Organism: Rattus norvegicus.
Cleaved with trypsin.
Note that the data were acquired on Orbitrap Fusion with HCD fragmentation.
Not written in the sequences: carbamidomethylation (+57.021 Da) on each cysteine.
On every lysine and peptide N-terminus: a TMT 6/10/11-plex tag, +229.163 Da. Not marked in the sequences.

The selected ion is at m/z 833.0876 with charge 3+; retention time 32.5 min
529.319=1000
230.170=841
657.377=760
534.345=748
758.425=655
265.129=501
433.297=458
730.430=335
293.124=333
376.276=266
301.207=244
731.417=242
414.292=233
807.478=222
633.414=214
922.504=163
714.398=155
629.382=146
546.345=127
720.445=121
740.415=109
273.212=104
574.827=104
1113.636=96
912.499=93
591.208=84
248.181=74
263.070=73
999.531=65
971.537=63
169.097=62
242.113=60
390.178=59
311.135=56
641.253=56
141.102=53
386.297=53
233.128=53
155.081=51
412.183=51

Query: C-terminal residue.
K = lysine.

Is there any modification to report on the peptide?
Yes; oxidation on M10.

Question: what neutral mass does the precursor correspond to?
That works out to 2496.241 Da: (m/z − 1.00728) × 3.

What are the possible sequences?
ALDQTPGSSM[Oxidation]DNLDSSVTGK
Match confidence: secure, 99%

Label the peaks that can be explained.
155.081 = int(PG) | 230.170 = whole tag | 242.113 = int(PGS) | 263.070 = int(M[Oxidation]D) | 273.212 = a1 | 301.207 = b1 | 376.276 = y1 | 386.297 = a2 | 414.292 = b2 | 433.297 = y2 | 529.319 = b3 | 534.345 = y3 | 591.208 = int(PGSSM[Oxidation]D) | 629.382 = a4 | 633.414 = y4 | 657.377 = b4 | 720.445 = y5 | 730.430 = a5 | 740.415 = b5-H2O | 758.425 = b5 | 807.478 = y6 | 912.499 = b7 | 922.504 = y7 | 971.537 = a8 | 999.531 = b8

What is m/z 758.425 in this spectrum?
The ion observed at m/z 758.425 is b5. It represents the first 5 residues (ALDQT), charge 1+.

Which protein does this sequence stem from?
Roundabout guidance receptor 2 (Robo2, A0ABK0KW91), residues 1281 to 1300.

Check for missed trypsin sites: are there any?
Missed sites: 0.

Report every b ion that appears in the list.
b1, b2, b3, b4, b5, b7 and b8.